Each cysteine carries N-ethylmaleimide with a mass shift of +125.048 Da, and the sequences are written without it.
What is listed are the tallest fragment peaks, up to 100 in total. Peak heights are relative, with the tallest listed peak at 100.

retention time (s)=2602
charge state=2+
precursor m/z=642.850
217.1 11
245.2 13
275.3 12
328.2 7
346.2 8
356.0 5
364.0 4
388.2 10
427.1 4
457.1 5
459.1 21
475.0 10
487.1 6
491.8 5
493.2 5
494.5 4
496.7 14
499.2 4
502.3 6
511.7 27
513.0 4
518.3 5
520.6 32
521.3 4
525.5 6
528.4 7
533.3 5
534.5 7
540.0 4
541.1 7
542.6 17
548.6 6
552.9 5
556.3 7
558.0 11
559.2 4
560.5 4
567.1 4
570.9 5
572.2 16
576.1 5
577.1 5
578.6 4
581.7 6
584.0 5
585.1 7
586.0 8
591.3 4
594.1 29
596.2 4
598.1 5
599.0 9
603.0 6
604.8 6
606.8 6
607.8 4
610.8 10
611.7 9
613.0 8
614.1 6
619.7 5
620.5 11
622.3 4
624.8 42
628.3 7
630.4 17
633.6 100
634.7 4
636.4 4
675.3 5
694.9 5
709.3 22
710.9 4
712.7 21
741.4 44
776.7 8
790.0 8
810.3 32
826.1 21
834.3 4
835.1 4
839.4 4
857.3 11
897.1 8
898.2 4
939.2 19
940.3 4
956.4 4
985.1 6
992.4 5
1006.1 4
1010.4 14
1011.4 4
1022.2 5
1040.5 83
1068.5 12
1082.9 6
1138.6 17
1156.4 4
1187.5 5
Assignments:
ion	m/z
y3+ +GAK	275.3
y4+ +L	388.2
y5+ +A	459.1
y6+ +I	572.2
y7+ +H	709.3
y8+ +T	810.3
y9+ +E	939.2
y10+ +T	1040.5
y10++	520.6
y11+ +F	1187.5
b2+ +PF	245.2
b3+ +T	346.2
b4+ +E	475.0
b5+ +T	576.1
b7+ +HI	826.1
b8+ +A	897.1
b9+ +L	1010.4
b11+ +GA	1138.6
b4-H2O+	457.1
b5-H2O+	558.0
b9-H2O+	992.4
a2+	217.1
p-H2O++	633.6
b8+ 13C	898.2
y9+ 13C	940.3
b9+ 13C	1011.4
Candidate: PFTETHIALGAK, confident, 99%
Mods: none | Calculated mass: 1283.6874 Da

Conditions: Proteins were proteolysed with trypsin. Acquired on Orbitrap Fusion Lumos with CID. Low-resolution MS/MS; allow 0.5 m/z on fragment masses.